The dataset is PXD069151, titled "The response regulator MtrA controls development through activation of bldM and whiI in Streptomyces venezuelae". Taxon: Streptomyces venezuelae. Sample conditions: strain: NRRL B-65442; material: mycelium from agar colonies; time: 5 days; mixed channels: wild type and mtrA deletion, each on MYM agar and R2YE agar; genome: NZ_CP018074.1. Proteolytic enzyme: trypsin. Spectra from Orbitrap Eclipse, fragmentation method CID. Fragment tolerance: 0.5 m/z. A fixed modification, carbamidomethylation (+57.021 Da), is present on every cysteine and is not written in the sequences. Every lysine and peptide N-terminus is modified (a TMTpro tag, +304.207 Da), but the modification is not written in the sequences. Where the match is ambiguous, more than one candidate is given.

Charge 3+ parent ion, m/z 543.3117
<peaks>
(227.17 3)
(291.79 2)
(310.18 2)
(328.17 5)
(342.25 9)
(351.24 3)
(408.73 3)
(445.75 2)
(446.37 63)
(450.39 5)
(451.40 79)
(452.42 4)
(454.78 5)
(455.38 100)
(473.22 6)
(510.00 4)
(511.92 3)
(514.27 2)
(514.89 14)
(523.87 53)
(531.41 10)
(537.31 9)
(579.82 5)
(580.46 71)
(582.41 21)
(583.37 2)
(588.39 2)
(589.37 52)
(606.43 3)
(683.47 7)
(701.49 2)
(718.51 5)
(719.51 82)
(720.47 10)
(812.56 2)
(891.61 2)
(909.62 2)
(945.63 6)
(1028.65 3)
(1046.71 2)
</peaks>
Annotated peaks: {"455.38": "y5++", "719.51": "b4", "451.40": "y1", "580.46": "b8-H2O++", "446.37": "y5-H2O++", "523.87": "b7++", "589.37": "b8++", "582.41": "y2", "514.89": "b7-H2O++", "720.47": "b4 isotope", "537.31": "precursor-H2O+++", "342.25": "y3++", "683.47": "y3", "945.63": "b6", "452.42": "y1 isotope", "511.92": "y6++", "606.43": "b3", "1028.65": "b7-H2O", "408.73": "b5++", "351.24": "b4-H2O++", "588.39": "b3-H2O", "291.79": "y2++", "701.49": "b4-H2O", "891.61": "y5-H2O", "1046.71": "b7", "909.62": "y5", "812.56": "y4", "583.37": "y2 isotope"}
Top candidate: DVSLPETMK
Reliability: almost certain, 99%
Mods: only the fixed ones
Elemental formula: C59[13C]14H124N12[15N]4O22S
Theoretical neutral mass: 1626.9148 Da
Backbone bonds with an ion: 6 of 8
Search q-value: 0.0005
Observed mass: 1626.913 Da
Order not fixed by the main ion series: D1-S3